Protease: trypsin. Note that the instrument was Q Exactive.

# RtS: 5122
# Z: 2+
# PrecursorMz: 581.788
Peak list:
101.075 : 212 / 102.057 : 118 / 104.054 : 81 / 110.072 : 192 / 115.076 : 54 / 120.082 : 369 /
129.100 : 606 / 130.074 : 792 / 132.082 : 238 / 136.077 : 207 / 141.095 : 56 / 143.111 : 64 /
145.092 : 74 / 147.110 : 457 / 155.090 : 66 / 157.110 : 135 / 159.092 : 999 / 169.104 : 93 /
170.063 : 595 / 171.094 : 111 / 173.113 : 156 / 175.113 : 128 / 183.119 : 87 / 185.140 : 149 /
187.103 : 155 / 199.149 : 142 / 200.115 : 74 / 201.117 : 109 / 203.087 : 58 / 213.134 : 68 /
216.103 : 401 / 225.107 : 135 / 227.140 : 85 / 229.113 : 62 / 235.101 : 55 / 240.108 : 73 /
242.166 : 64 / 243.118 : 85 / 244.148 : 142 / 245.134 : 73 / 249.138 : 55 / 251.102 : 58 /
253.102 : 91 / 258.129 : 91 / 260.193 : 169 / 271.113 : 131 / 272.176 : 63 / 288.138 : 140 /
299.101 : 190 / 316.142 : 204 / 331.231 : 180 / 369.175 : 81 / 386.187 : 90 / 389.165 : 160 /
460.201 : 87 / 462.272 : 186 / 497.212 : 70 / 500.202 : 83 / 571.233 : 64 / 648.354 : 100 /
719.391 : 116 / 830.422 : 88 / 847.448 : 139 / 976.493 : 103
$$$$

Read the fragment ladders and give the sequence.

The neutral mass is 1161.561 Da for the 2+ precursor at m/z 581.788.

y-ion ladder, read starting at the C-terminus, from H2O plus a proton (19.018):
y1 147.110: +128.092 = K
y2 260.193: +113.083 = L/I
y3 331.231: +71.038 = A
y4 462.272: +131.041 = M
y5 648.354: +186.082 = W
y6 719.391: +71.037 = A
y7 847.448: +128.057 = Q
y8 976.493: +129.045 = E
End of the y ladder to MH+: 186.08 = W

The match is the peptide WEQAWMAIK. Its calculated mass is 1161.564 Da. The steps do not tell L from I, so the letters chosen there are not shown by the ladders.

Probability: 99%
Peak annotations: imm. W 159.092, y1-H2O 129.100, y1 147.110, y4 462.272, y3 331.231, y2 260.193, int. AWM 389.165, a2 288.138, y7 847.448, y6 719.391, y8 976.493, y5 648.354, y7-NH3 830.422, int. AWMA 460.201, imm. M 104.054, b4-H2O 497.212